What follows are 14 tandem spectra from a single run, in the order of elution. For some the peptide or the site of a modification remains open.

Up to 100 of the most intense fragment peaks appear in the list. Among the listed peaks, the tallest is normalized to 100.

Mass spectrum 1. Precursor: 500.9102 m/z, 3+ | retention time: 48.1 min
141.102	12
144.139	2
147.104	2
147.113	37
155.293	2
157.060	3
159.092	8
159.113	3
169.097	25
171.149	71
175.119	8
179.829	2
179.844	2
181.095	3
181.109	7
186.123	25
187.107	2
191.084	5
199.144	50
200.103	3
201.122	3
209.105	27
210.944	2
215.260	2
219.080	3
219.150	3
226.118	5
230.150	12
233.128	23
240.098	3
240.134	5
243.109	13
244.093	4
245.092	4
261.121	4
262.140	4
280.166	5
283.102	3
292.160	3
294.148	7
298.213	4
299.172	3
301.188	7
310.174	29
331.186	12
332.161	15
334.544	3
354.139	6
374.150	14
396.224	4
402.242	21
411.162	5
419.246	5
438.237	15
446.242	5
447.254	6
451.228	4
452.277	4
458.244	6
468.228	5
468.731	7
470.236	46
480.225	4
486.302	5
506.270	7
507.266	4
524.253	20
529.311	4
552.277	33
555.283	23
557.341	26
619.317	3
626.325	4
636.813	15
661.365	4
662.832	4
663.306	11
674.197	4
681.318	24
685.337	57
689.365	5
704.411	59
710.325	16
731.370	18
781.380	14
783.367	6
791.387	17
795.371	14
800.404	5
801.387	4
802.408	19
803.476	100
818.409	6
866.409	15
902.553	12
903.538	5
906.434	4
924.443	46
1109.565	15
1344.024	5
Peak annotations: 147.113 = y1 +K | 310.174 = y2 +Y | 438.237 = y4 +GA | 552.277 = y5 +N | 681.318 = y6 +E | 924.443 = y9 +GSV | 1109.565 = y10 +K[Carbamidomethyl] | 555.283 = y10^2+ | 636.813 = y11^2+ +Y | 685.337 = y12^2+ +P | 663.306 = y6-H2O | 332.161 = y6-H2O^2+ | 906.434 = y9-H2O | 374.150 = b3-H2O | 243.109 = internal NGA | 446.242 = internal PYK[Carbamidomethyl] | 689.365 = internal PYK[Carbamidomethyl]GSV
Ranked matches:
1. MPYK[Carbamidomethyl]GSVENGAYK (75%)

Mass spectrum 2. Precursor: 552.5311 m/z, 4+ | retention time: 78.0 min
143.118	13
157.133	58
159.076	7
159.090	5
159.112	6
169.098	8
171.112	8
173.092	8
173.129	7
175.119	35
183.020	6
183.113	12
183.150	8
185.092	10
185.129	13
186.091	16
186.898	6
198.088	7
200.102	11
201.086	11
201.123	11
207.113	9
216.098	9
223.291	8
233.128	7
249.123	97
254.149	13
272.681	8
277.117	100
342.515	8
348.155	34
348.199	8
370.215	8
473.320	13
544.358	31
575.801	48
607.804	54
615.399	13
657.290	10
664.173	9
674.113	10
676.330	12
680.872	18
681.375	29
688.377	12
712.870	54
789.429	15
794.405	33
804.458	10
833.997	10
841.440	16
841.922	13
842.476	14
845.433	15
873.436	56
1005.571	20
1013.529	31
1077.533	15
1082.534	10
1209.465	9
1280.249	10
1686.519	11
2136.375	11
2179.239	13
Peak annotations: 175.119 = y1 +R | 473.320 = y4 +GIK | 544.358 = y5 +A | 272.681 = y5^2+ | 615.399 = y6 +A | 1077.533 = y10 | 607.804 = y11^2+ +H | 712.870 = y13^2+ +PI | 794.405 = y14^2+ +Y | 873.436 = y16^2+ +SA | 277.117 = b2 +FE | 348.155 = b3 +A | 575.801 = y11-CH4SO^2+ | 680.872 = y13-CH4SO^2+ | 841.440 = y16-CH4SO^2+ | 249.123 = a2 | 143.118 = internal GI-CO | 157.133 = internal AI-CO | 159.076 = internal SA | 171.112 = internal GI | 173.092 = internal EA-CO | 173.129 = internal IS-CO | 183.113 = internal IS-H2O | 185.129 = internal AI | 200.102 = internal AAG | 201.086 = internal EA | 201.123 = internal IS | 681.375 = y13-CH4SO^2+ isotope
Ranked matches:
1. FEAISAYPIHGM[Oxidation]EEAAGIKR with an M+1 precursor (99%)

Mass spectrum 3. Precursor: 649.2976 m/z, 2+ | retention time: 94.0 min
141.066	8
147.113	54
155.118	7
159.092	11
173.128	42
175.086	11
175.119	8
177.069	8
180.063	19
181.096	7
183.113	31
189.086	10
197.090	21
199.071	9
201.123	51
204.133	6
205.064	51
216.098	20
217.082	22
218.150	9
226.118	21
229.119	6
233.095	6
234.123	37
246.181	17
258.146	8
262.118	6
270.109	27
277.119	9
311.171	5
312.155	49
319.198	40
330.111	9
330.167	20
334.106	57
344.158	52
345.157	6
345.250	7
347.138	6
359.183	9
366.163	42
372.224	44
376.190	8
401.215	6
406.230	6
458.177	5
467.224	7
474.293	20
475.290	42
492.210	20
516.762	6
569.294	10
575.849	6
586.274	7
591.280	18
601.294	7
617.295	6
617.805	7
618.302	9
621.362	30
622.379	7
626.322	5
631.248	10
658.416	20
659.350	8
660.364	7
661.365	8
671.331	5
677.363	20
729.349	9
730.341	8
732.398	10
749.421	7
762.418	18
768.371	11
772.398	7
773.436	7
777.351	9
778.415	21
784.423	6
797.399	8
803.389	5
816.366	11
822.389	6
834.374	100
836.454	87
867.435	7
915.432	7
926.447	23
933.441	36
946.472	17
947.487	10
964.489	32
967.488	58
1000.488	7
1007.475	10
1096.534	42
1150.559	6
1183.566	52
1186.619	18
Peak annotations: 147.113 = y1 +K | 218.150 = y2 +A | 319.198 = y3 +T | 475.290 = y5 +GV | 677.363 = y6 +W[Oxidation] | 778.415 = y7 +T | 964.489 = y8 +W | 1150.559 = y10 +GE | 205.064 = b2 +M[Oxidation]G | 334.106 = b3 +E | 201.123 = y2-NH3 | 659.350 = y6-H2O | 946.472 = y8-H2O | 141.066 = b2-CH4SO | 270.109 = b3-CH4SO | 177.069 = a2 | 617.295 = precursor-CH4SO^2+ | 258.146 = internal GVT | 159.092 = W immonium
Ranked matches:
1. M[Oxidation]GEWTW[Oxidation]GVTAK (65%)
2. M[Oxidation]GEW[Oxidation]TWGVTAK (5%)
These differ only in where the modification sits.

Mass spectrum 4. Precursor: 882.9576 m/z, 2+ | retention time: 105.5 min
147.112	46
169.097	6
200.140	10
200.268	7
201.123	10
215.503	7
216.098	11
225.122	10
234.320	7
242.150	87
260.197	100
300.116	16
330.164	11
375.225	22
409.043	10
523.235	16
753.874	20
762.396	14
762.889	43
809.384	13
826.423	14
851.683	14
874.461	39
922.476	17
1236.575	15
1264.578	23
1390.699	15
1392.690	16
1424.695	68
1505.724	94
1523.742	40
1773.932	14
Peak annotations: 147.112 = y1 +K | 260.197 = y2 +L | 375.225 = y3 +D | 1424.695 = y13 | 1523.742 = y14 +V | 762.396 = y14^2+ | 826.423 = y15^2+ +Q | 242.150 = b2 +IQ | 1390.699 = b13 | 1505.724 = b14 +D | 753.874 = y14-NH3^2+ | 225.122 = b2-NH3 | 874.461 = precursor-NH3^2+
Ranked matches:
1. IQVGANDNQTITIDLK with a sodium ion in place of a proton (+21.982 Da); the site is not settled (40%)

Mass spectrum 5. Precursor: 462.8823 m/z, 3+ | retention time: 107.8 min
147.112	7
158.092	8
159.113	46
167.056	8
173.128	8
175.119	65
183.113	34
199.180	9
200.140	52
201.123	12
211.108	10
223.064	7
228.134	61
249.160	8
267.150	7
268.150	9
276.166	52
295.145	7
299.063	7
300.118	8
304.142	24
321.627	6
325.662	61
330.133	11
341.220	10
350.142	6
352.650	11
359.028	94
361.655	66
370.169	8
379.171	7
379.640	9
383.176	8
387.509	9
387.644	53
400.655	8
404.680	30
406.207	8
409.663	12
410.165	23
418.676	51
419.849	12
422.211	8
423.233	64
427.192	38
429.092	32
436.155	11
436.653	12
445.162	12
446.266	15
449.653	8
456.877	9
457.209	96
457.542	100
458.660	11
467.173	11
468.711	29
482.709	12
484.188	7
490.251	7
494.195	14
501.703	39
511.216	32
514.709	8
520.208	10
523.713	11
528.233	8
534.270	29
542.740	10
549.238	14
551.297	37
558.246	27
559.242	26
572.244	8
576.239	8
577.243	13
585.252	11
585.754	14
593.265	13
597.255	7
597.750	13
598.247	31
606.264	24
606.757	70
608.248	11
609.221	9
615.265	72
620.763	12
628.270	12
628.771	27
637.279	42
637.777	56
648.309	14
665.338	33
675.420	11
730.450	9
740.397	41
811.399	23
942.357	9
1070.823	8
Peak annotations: 175.119 = y1 +R | 276.166 = y2 +T | 423.233 = y3 +F | 551.297 = y4 +Q | 665.338 = y5 +N | 409.663 = y6^2+ +D[Cation:Ca] | 467.173 = y7^2+ +D | 523.713 = y8^2+ +L | 637.279 = y10^2+ +NL | 228.134 = b2 +IN | 341.220 = b3 +L | 158.092 = y1-NH3 | 406.207 = y3-NH3 | 534.270 = y4-NH3 | 267.150 = y4-H2O^2+ | 648.309 = y5-NH3 | 400.655 = y6-H2O^2+ | 458.660 = y7-NH3^2+ | 514.709 = y8-H2O^2+ | 628.270 = y10-H2O^2+ | 628.771 = y10-NH3^2+ | 211.108 = b2-NH3 | 200.140 = a2 | 456.877 = precursor-H2O^3+ | 457.209 = precursor-NH3^3+ | 457.542 = precursor-NH3^3+ isotope | 637.777 = y10^2+ isotope
Ranked matches:
1. INLLDDNQFTR with a calcium ion in place of two protons (+37.947 Da); the site is not settled (90%)

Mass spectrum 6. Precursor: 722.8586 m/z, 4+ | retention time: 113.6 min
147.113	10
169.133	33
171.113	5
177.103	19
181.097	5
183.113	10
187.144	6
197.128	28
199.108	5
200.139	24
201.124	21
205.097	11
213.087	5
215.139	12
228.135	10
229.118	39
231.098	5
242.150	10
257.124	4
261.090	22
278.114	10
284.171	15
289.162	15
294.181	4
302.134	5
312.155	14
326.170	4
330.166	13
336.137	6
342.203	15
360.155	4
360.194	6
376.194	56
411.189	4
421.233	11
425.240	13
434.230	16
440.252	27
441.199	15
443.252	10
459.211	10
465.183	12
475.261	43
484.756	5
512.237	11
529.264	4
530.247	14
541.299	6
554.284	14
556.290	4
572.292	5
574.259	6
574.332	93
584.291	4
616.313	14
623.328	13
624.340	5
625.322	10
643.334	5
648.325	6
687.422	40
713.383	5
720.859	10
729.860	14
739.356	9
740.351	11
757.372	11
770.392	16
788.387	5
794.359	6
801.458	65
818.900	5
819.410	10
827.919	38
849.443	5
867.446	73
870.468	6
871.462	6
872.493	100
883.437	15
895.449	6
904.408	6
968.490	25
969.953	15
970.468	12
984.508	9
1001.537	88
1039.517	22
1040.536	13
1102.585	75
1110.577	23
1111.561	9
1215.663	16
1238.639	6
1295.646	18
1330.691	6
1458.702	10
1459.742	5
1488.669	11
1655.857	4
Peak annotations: 147.113 = y1 +K | 284.171 = y2 +H | 421.233 = y3 +H | 623.328 = y5 +TT | 770.392 = y6 +F | 867.446 = y7 +P | 434.230 = y7^2+ | 968.490 = y8 +T | 484.756 = y8^2+ | 1039.517 = y9 +A | 1110.577 = y10 +A | 1238.639 = y12 +GA | 1295.646 = y13 +G | 648.325 = y13^2+ | 1458.702 = y14 +Y | 729.860 = y14^2+ | 827.919 = y16^2+ +PV | 205.097 = b2 +GF | 336.137 = b3 +M | 465.183 = b4 +E | 849.443 = y7-H2O | 720.859 = y14-H2O^2+ | 818.900 = y16-H2O^2+ | 819.410 = y16-NH3^2+ | 883.437 = y17-NH3^2+ | 177.103 = a2 | 257.124 = internal GGAA | 278.114 = internal YGG | 312.155 = internal VET-H2O | 330.166 = internal VET | 360.194 = internal PVY | 440.252 = internal PTLQ | 459.211 = internal EVET
Ranked matches:
1. GFMEVETPTLQPVYGGAAATPFTTHHK with an M+1 precursor (99%)

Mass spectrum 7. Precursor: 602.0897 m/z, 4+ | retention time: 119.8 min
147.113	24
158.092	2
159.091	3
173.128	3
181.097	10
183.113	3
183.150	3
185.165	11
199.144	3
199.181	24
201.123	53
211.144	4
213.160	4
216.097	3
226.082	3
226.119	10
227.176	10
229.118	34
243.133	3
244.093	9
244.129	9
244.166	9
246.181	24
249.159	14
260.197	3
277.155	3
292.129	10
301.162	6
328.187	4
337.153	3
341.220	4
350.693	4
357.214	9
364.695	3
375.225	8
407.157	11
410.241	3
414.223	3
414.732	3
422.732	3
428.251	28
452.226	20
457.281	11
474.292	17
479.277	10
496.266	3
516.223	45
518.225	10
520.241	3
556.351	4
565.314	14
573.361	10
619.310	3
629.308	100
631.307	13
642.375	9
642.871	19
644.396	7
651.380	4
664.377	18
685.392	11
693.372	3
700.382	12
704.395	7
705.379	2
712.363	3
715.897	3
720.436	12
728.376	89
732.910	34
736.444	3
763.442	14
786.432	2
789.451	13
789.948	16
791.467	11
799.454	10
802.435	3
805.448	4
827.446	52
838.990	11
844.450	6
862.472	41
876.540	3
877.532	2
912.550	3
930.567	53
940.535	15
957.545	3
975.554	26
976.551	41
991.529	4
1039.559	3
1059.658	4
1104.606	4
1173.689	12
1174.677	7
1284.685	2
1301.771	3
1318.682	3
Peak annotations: 147.113 = y1 +K | 246.181 = y2 +V | 375.225 = y3 +E | 474.292 = y4 +V | 573.361 = y5 +V | 720.436 = y6 +F | 930.567 = y8 +PI | 1173.689 = y10 +DK | 651.380 = y11^2+ +Q | 732.910 = y12^2+ +Y | 789.451 = y13^2+ +L | 838.990 = y14^2+ +V | 516.223 = b4 | 629.308 = b5 +L | 728.376 = b6 +V | 364.695 = b6^2+ | 827.446 = b7 +V | 414.223 = b7^2+ | 940.535 = b8 +L | 357.214 = y3-H2O | 912.550 = y8-H2O | 642.375 = y11-H2O^2+ | 642.871 = y11-NH3^2+ | 452.226 = b4-CH4SO | 565.314 = b5-CH4SO | 664.377 = b6-CH4SO | 763.442 = b7-CH4SO | 700.382 = a6 | 799.454 = a7 | 183.150 = internal PI-CO | 185.165 = internal LV-CO | 199.144 = internal VV | 201.123 = internal DL-CO | 211.144 = internal PI | 213.160 = internal LV | 216.097 = internal QD-CO | 229.118 = internal DL | 244.093 = internal QD | 244.129 = internal DK | 249.159 = internal LY-CO | 277.155 = internal LY | 292.129 = internal YQ | 328.187 = internal DLV | 407.157 = internal YQD | 457.281 = internal PIFV | 520.241 = internal LYQD | 556.351 = internal PIFVV | 685.392 = internal PIFVVE | 789.948 = y13^2+ isotope
Ranked matches:
1. M[Oxidation]RPDLVVLYQDKPIFVVEVK with an M+1 precursor (99%)

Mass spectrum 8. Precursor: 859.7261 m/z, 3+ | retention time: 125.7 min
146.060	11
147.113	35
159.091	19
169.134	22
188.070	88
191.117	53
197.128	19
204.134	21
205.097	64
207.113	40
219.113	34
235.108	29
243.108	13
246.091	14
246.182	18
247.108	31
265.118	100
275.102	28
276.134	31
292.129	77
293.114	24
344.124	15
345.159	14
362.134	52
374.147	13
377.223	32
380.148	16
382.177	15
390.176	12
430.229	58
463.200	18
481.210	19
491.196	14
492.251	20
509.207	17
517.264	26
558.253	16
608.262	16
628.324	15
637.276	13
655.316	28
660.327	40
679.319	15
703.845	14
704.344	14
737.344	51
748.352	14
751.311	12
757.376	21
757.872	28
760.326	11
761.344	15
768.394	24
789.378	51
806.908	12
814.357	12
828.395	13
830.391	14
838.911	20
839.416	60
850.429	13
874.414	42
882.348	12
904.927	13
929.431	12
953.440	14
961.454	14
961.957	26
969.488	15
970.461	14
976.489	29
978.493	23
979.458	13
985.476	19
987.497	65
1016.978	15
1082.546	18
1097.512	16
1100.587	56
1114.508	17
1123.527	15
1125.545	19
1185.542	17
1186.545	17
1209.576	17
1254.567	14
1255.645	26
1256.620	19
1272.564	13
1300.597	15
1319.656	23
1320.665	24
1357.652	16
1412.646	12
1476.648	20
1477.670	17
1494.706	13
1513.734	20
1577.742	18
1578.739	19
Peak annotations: 147.113 = y1 +K | 246.182 = y2 +V | 377.223 = y3 +M | 492.251 = y4 +D | 655.316 = y5 +Y | 768.394 = y6 +I | 976.489 = y8 +HA | 1123.527 = y9 +M[Oxidation] | 1319.656 = y11 +PV | 660.327 = y11^2+ | 703.845 = y12^2+ +S | 1577.742 = y14 +GN | 789.378 = y14^2+ | 838.911 = y15^2+ +V | 961.454 = y17^2+ +NM | 293.114 = b2 +EY | 380.148 = b3 +S | 1255.645 = y11-CH4SO | 757.376 = y14-CH4SO^2+ | 806.908 = y15-CH4SO^2+ | 830.391 = y15-NH3^2+ | 1016.978 = y18-NH3^2+ | 275.102 = b2-H2O | 362.134 = b3-H2O | 509.207 = b4-H2O | 751.311 = b6-H2O | 882.348 = b7-H2O | 265.118 = a2 | 345.159 = internal NMV | 374.147 = internal QNM | 390.176 = internal FQN | 704.344 = y12^2+ isotope | 757.872 = y14-CH4SO^2+ isotope | 839.416 = y15^2+ isotope | 961.957 = y17^2+ isotope | 1320.665 = y11 isotope | 1578.739 = y14 isotope
Ranked matches:
1. EYSFQNMVGNSPVM[Oxidation]HAIYDMVK with an M+1 precursor (99%)

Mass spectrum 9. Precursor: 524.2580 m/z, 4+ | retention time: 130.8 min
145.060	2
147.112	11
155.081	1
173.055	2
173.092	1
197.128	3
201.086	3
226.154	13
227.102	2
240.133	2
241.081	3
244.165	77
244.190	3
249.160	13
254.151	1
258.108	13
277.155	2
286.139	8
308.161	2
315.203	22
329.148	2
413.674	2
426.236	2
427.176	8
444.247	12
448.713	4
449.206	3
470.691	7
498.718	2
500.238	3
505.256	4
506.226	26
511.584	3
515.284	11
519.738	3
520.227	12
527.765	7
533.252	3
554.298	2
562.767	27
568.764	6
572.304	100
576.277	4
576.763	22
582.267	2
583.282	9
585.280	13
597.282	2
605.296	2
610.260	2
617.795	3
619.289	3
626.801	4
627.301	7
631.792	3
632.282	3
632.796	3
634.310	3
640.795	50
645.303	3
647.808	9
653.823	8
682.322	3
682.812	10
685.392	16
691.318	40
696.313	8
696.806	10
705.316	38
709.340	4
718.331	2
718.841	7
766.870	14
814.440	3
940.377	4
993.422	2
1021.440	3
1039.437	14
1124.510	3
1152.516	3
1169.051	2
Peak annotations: 147.112 = y1 +K | 244.165 = y2 +P | 315.203 = y3 +A | 444.247 = y4 +E | 515.284 = y5 +A | 572.304 = y6 +G | 685.392 = y7 +I | 814.440 = y8 +E | 718.331 = y14^2+ | 766.870 = y15^2+ +P | 173.055 = b2 +DG | 286.139 = b3 +I | 449.206 = b4 +Y | 940.377 = b9 | 1039.437 = b10 +V | 1152.516 = b11 +I | 226.154 = y2-H2O | 426.236 = y4-H2O | 554.298 = y6-H2O | 709.340 = y14-H2O^2+ | 1021.440 = b10-H2O | 145.060 = a2 | 173.092 = internal AE-CO | 201.086 = internal AE | 249.160 = internal IY-CO | 258.108 = internal QE | 277.155 = internal IY | 329.148 = internal GAEA
Ranked matches:
1. DGIYLPEGGVIQEIGAEAPK with a calcium ion in place of two protons (+37.947 Da) (unlocalised) (90%)

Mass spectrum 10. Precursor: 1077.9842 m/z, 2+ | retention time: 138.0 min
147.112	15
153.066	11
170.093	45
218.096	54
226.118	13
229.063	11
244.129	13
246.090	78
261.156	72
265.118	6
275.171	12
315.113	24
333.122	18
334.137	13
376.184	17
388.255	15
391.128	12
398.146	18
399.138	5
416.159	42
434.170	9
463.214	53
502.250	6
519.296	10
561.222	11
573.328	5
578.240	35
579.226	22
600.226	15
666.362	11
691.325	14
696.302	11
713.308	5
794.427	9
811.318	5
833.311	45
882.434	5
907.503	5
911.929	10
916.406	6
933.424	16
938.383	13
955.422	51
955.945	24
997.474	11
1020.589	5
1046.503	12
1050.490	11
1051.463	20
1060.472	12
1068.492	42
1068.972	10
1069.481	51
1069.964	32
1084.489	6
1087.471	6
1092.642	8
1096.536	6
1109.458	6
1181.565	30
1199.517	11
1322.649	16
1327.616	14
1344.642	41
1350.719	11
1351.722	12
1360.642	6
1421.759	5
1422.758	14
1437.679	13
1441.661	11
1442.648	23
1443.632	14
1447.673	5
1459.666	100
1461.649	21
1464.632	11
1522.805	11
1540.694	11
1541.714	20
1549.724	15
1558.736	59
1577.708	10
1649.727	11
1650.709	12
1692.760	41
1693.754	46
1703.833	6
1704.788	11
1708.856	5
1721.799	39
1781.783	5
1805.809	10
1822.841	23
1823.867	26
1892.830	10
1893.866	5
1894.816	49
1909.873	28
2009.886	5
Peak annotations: none made
Ranked matches: no reliable match

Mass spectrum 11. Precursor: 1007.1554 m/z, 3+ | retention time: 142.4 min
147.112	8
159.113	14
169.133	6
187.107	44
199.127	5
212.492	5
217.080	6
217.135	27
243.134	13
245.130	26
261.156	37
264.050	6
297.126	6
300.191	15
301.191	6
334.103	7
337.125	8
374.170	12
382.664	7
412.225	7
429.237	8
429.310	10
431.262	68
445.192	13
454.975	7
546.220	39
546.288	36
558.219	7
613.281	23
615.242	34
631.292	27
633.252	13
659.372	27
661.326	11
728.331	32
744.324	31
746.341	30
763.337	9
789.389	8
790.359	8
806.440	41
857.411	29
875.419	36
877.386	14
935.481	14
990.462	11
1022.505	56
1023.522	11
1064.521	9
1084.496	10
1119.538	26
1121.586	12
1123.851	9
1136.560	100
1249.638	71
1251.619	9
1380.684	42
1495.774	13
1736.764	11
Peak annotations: 147.112 = y1 +K | 261.156 = y2 +N | 431.262 = y4 +GL | 546.288 = y5 +D | 659.372 = y6 +L | 806.440 = y7 +F | 935.481 = y8 +E | 1022.505 = y9 +S | 1136.560 = y10 +N | 1249.638 = y11 +I | 187.107 = b2 +SV | 300.191 = b3 +L | 429.237 = b4 +E | 631.292 = b6 +SD | 875.419 = b8 +ML | 1119.538 = b10 +PF | 613.281 = b6-H2O | 744.324 = b7-H2O | 857.411 = b8-H2O | 159.113 = a2 | 217.080 = internal ES | 217.135 = internal ML-CO | 243.134 = internal LE | 245.130 = internal ML | 374.170 = internal PFE | 445.192 = internal LESD | 546.220 = internal PFEGD | 633.252 = internal PFEGDS
Ranked matches:
1. SVLESDMLPFEGDSIM[Oxidation]INSEFLDGLNK with an M+3 precursor (80%)
2. SVLESDMLP[Oxidation]FEGDSIMINSEFLDGLNK with an M+3 precursor (10%)
These differ only in where the modification sits.

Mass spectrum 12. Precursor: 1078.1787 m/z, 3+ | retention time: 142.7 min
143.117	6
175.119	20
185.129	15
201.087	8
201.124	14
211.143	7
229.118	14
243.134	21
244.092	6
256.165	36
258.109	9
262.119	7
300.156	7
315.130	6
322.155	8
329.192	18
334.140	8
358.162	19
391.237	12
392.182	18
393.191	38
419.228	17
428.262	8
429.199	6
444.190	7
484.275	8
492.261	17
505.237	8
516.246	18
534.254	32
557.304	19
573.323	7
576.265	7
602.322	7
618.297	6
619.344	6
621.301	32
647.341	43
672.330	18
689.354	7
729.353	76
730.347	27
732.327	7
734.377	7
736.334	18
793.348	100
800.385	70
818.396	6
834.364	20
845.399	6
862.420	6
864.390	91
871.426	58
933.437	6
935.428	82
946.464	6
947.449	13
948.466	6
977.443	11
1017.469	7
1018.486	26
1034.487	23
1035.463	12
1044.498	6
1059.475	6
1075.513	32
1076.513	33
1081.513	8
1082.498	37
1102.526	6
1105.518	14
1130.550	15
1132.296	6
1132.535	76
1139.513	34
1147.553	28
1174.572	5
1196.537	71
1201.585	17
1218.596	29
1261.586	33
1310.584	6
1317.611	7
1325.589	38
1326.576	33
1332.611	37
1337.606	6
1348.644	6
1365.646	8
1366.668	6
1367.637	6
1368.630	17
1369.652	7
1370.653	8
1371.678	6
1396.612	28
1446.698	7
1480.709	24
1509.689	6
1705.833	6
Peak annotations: 175.119 = y1 +R | 322.155 = y2 +M[Oxidation] | 393.191 = y3 +A | 492.261 = y4 +V | 621.301 = y5 +E | 736.334 = y6 +D | 793.348 = y7 +G | 864.390 = y8 +A | 935.428 = y9 +A | 1082.498 = y10 +F | 1139.513 = y11 +G | 1196.537 = y12 +G | 1325.589 = y13 +E | 1396.612 = y14 +A | 1509.689 = y15 +L | 256.165 = b3 +AAL | 419.228 = b4 +Y | 534.254 = b5 +D | 647.341 = b6 +I | 734.377 = b7 +S | 977.443 = b9 +EN | 1034.487 = b10 +G | 1147.553 = b11 +L | 1218.596 = b12 +A | 1365.646 = b13 +F | 1480.709 = b14 +D | 329.192 = y3-CH4SO | 428.262 = y4-CH4SO | 557.304 = y5-CH4SO | 672.330 = y6-CH4SO | 729.353 = y7-CH4SO | 800.385 = y8-CH4SO | 871.426 = y9-CH4SO | 1075.513 = y11-CH4SO | 1132.535 = y12-CH4SO | 1261.586 = y13-CH4SO | 1332.611 = y14-CH4SO | 516.246 = b5-H2O | 845.399 = b8-H2O | 1017.469 = b10-NH3 | 1130.550 = b11-NH3 | 1201.585 = b12-NH3 | 1348.644 = b13-NH3 | 391.237 = a4 | 619.344 = a6 | 185.129 = internal AL | 201.087 = internal AE | 201.124 = internal IS | 229.118 = internal DI | 243.134 = internal LE | 244.092 = internal EN | 258.109 = internal AEG | 262.119 = internal GGF | 300.156 = internal EVA | 315.130 = internal AEGG | 334.140 = internal AFD | 358.162 = internal DLE | 392.182 = internal LYD | 1076.513 = y11-CH4SO isotope
Ranked matches:
1. AALYDISENGLAFDLELAEGGFAAGDEVAM[Oxidation]R with an M+1 precursor (99%)

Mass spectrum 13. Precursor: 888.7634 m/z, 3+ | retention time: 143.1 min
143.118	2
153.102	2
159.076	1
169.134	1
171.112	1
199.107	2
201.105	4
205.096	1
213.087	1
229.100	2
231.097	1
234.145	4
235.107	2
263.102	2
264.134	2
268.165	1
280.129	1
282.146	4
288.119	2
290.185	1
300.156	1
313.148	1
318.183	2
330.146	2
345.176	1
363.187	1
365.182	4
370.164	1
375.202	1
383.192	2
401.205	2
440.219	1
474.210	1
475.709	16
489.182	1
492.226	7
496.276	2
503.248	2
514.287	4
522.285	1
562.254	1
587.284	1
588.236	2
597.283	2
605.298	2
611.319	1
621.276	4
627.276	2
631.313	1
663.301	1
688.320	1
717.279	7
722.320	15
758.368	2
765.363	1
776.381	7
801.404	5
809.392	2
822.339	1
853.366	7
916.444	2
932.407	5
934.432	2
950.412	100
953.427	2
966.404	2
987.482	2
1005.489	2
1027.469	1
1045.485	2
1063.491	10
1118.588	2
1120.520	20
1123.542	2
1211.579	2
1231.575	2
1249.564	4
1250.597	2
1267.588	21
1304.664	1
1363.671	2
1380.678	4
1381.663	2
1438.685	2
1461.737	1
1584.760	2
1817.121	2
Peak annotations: 234.145 = y2 +SK | 363.187 = y3 +E | 492.226 = y4 +E | 621.276 = y5 +E | 722.320 = y6 +T | 853.366 = y7 +M | 950.412 = y8 +P | 475.709 = y8^2+ | 1063.491 = y9 +I | 1120.520 = y10 +G | 1267.588 = y11 +F | 1380.678 = y12 +I | 1584.760 = y14 +FG | 263.102 = b2 +FD | 345.176 = y3-H2O | 932.407 = y8-H2O | 1045.485 = y9-H2O | 1249.564 = y11-H2O | 235.107 = a2 | 143.118 = internal GI-CO | 159.076 = internal SA | 171.112 = internal GI | 201.105 = internal PM-CO | 205.096 = internal FG | 213.087 = internal TE-H2O | 229.100 = internal PM | 231.097 = internal TE | 268.165 = internal GIP | 288.119 = internal SAE | 318.183 = internal FGI | 330.146 = internal PMT | 375.202 = internal GIFG | 401.205 = internal ISAE | 489.182 = internal TEEE | 588.236 = internal PMTEE | 717.279 = internal PMTEEE
Ranked matches:
1. FDP[Oxidation]TTTISAEFGIFGIPMTEEESK with an M+1 precursor (90%)

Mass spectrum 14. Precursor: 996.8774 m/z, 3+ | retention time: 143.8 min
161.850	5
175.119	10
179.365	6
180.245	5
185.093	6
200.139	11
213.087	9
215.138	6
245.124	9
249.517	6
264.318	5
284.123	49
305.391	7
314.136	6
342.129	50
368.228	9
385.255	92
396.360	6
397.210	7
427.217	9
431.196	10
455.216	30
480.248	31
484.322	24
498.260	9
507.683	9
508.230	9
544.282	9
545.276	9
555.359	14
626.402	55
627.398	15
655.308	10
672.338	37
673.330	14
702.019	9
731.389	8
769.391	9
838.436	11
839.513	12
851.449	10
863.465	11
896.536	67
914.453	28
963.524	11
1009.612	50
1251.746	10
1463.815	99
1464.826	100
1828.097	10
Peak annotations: 175.119 = y1 +R | 385.255 = y3 +PI | 484.322 = y4 +V | 555.359 = y5 +A | 626.402 = y6 +A | 839.513 = y8 +NV | 896.536 = y9 +G | 1009.612 = y10 +I | 1251.746 = y12 +EI | 1463.815 = y14 +PD | 673.330 = b6 | 914.453 = b8 +IQ | 368.228 = y3-NH3 | 508.230 = b5-H2O | 655.308 = b6-H2O | 215.138 = a2 | 185.093 = internal PD-CO | 213.087 = internal PD | 284.123 = internal PAD | 342.129 = internal PDE | 397.210 = internal LPAD | 427.217 = internal TIPD | 455.216 = internal IPDE | 672.338 = internal PADFIQ | 1464.826 = y14 isotope
Ranked matches:
1. ELPADFIQPDAITIPDEIIGNVAAVPIR with an M+1 precursor (90%)

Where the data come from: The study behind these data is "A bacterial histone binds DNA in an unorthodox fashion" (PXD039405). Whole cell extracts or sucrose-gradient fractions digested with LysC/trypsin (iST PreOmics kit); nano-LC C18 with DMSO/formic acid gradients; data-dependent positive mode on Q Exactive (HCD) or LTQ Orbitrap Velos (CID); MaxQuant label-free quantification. Sample conditions: organism: Bdellovibrio bacteriovorus; material: cells; extract: whole cell extract; method: Q Exactive, HCD, 120 min gradient. The digesting enzyme was trypsin. Fragmentation | HCD.